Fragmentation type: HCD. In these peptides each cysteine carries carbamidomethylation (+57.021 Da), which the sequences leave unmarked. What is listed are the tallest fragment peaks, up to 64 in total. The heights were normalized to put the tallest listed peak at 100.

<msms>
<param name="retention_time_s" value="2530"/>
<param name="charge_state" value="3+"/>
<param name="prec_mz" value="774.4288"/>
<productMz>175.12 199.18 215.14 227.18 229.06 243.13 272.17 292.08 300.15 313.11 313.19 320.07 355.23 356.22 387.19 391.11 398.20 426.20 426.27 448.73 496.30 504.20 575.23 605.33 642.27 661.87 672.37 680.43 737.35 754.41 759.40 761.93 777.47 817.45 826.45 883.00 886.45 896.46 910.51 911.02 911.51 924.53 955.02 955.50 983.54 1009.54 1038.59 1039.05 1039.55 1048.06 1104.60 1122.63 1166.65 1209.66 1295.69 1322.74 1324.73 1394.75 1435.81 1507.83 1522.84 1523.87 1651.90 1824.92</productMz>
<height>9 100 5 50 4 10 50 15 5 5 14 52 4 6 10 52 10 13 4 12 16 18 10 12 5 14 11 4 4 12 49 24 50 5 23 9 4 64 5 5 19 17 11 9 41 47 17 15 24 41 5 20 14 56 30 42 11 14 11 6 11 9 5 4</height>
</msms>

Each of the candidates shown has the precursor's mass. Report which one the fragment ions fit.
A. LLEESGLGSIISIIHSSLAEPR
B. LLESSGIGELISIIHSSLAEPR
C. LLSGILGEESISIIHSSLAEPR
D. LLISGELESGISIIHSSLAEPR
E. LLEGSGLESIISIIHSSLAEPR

Answer: E, LLEGSGLESIISIIHSSLAEPR. Counting the matched b and y ions gives 21 for A, 19 for B, 15 for C, 15 for D and 26 for E.

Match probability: 99%
Fragment assignments: y1 (175.12), a2 (199.18), int(LE-CO) (215.14), b2 (227.18), int(LE) (243.13), y2 (272.17), int(LEG) (300.15), b3 (356.22), int(LEGS) (387.19), y8++ (448.73), y11++ (605.33), y12++ (661.87), y6 (672.37), y7 (759.40), y14++ (761.93), y15-H2O++ (817.45), y15++ (826.45), y16++ (883.00), b9 (886.45), y8 (896.46), y17++ (911.51), y18++ (955.02), y19++ (983.54), y9 (1009.54), y20-H2O++ (1039.05), y20-NH3++ (1039.55), y20++ (1048.06), y21++ (1104.60), y10 (1122.63), y11 (1209.66), y12 (1322.74), y13 (1435.81), y14 (1522.84), y15 (1651.90)